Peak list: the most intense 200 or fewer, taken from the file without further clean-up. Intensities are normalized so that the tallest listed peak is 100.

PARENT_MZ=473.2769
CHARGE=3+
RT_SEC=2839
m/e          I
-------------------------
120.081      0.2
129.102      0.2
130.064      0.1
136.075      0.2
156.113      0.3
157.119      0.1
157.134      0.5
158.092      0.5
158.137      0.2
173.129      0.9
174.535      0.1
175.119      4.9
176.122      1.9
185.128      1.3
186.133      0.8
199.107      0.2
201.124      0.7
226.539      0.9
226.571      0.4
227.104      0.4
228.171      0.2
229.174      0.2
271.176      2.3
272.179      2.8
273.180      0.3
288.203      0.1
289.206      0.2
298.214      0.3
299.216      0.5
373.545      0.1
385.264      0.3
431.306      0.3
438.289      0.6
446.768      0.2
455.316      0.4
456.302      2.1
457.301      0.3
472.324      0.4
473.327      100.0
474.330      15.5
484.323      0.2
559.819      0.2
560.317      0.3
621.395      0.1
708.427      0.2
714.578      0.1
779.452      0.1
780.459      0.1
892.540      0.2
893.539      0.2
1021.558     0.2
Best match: TVVPELASHPLVR
Match probability: 99%
Alternative assignments: none
Modifications: none
Chemical formula: C64H108N18O18
Error: -0.0 ppm
Matched intensity: 6%
Bond coverage: 8 of 12
Protein: Aldehyde dehydrogenase domain-containing protein (FOMPIDRAFT_127176, S8EEX1)
Residues whose order the peaks leave open: T1-V2, P4-E5, P10-V12
Ion assignments: 158.092 (y(1)-NH3) | 173.129 (a(2)) | 175.119 (y(1)) | 201.124 (b(2)) | 446.768 (y(8)^2) | 484.323 (y(4)) | 559.819 (y(10)^2) | 621.395 (y(5)) | 708.427 (y(6)) | 779.452 (y(7)) | 780.459 (y(7)+i) | 892.540 (y(8)) | 893.539 (y(8)+i)

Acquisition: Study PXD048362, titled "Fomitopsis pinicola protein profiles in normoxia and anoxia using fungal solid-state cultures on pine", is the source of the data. Sample origin: Fomitopsis pinicola. Protease used: trypsin. MS/MS acquired on Orbitrap Exploris 480.